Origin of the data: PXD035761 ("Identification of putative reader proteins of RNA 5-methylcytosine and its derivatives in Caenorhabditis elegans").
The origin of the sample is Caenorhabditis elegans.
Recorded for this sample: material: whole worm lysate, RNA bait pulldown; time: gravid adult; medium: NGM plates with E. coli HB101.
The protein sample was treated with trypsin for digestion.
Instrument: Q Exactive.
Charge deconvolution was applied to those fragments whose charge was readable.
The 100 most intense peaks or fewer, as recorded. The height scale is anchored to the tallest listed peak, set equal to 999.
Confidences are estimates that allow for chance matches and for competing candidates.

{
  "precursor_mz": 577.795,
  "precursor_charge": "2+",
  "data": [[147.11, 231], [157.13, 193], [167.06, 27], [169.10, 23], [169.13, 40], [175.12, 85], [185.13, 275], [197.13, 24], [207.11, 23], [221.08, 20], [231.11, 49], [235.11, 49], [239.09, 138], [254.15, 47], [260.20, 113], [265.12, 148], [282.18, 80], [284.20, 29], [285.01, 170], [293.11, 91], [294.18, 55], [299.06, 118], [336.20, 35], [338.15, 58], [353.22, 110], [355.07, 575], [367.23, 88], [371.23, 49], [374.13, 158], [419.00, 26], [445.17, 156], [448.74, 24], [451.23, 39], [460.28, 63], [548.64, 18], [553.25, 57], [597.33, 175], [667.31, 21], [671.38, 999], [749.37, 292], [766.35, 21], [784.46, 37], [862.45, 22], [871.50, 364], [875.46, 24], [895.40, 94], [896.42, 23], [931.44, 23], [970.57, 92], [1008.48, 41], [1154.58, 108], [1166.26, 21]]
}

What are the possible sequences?
[Gln->pyro-Glu]-QFDAIHAELK
Probability correct: 99%

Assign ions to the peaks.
{"147.11": "y1", "597.33": "y5", "374.13": "b3", "445.17": "b4", "260.20": "y2", "1154.58": "prec", "895.40": "b8", "460.28": "y4", "338.15": "HAE internal", "371.23": "y3-H2O", "231.11": "a2", "1008.48": "b9", "451.23": "IHAE internal", "448.74": "y8 2+", "766.35": "b7"}

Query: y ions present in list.
y1, y2, y4, y5 and y8.

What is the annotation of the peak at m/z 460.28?
The ion y4 accounts for m/z 460.28: the last 4 residues (AELK), charge 1+.